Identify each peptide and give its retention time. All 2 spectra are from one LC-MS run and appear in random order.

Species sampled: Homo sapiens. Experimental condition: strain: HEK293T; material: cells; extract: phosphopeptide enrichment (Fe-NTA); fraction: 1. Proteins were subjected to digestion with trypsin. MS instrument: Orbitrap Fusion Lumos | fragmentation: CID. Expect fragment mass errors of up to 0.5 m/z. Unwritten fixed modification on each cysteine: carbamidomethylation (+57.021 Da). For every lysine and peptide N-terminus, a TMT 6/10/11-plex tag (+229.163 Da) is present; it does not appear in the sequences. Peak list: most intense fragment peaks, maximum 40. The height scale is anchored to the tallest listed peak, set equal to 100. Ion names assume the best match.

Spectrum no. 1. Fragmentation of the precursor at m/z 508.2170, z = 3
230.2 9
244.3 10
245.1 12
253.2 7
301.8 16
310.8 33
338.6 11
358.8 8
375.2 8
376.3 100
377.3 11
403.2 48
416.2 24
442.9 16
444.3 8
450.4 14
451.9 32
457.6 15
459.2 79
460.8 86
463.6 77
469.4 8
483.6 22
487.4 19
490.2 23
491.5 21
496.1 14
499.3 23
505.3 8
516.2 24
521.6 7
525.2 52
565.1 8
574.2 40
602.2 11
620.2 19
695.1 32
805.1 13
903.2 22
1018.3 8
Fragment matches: {"376.3": "y1 +K", "505.3": "y2 +E", "253.2": "y2(2+)", "620.2": "y3 +D", "310.8": "y3(2+)", "375.2": "y4(2+) +E", "516.2": "y6(2+) +S[Phospho]D", "903.2": "b5", "451.9": "b5(2+)", "1018.3": "b6 +D", "602.2": "y3-18", "338.6": "b4-98(2+)", "805.1": "b5-98", "403.2": "b5-98(2+)", "460.8": "b6-98(2+)", "525.2": "b7-98(2+)", "377.3": "y1 isotope"}
Proposed peptide: M[Oxidation]DS[Phospho]DEDEK (prob. 99%)
Elution time: 12.7 minutes

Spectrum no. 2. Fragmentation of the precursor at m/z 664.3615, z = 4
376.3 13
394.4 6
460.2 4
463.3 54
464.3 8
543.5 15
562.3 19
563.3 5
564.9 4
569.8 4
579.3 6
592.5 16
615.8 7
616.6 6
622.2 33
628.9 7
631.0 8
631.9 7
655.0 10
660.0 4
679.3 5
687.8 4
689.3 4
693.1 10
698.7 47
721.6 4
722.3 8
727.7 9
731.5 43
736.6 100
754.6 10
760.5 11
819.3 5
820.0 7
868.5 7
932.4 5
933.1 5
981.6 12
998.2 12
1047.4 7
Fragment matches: {"376.3": "y1 +K", "463.3": "y2 +S", "562.3": "y3 +V", "460.2": "y6(2+) +PEM", "592.5": "y8(2+) +PS[Phospho]", "394.4": "b3(2+) +LSK", "564.9": "b6(2+) +PPF", "628.9": "b7(2+) +Q", "736.6": "b9(2+) +TN", "543.5": "y8-98(2+)", "727.7": "b9-18(2+)", "998.2": "b14-98(2+)", "981.6": "b5 or b13(2+)", "660.0": "precursor-18(4+)", "464.3": "y2 isotope", "563.3": "y3 isotope"}
Proposed peptide: LSKPPFQTNPS[Phospho]PEMVSK (prob. 99%)
Elution time: 90.3 minutes